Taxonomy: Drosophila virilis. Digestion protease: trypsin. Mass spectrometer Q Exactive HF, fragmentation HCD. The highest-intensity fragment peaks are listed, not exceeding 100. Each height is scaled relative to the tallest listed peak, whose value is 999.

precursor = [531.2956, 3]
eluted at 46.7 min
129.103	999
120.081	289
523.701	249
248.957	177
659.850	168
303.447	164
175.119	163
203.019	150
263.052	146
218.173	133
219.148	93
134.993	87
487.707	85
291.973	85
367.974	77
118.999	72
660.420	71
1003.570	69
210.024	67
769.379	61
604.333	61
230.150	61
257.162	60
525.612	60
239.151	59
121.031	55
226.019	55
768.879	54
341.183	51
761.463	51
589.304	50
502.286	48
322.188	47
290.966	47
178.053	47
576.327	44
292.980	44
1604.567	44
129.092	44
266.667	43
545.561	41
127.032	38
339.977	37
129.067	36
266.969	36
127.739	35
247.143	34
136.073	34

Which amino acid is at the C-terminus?
Arginine, symbol R.

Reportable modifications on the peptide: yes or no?
No modifications to list.

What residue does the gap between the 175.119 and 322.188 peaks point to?
Observed 147.069, residue mass 147.068, matched to phenylalanine (F).

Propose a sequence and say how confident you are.
KQQGFGGQTKPIFR
Probability correct: 0.99

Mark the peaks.
120.081 [b2-H2O++]; 175.119 [y1]; 239.151 [b2-H2O]; 257.162 [b2]; 266.667 [y4++]; 322.188 [y2]; 502.286 [y9++]; 525.612 [parent-NH3+++]; 589.304 [b5]; 604.333 [y11++]; 659.850 [y12-NH3++]; 660.420 [y5]; 761.463 [y6]; 1003.570 [y9]

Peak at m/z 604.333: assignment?
m/z 604.333 represents y11++, namely the last 11 residues (GFGGQTKPIFR), charge 2+.

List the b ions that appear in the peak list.
b2 and b5.

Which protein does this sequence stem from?
60S ribosomal protein L44 (Dvir\GJ20410, B4LSL4), residues 44 to 57.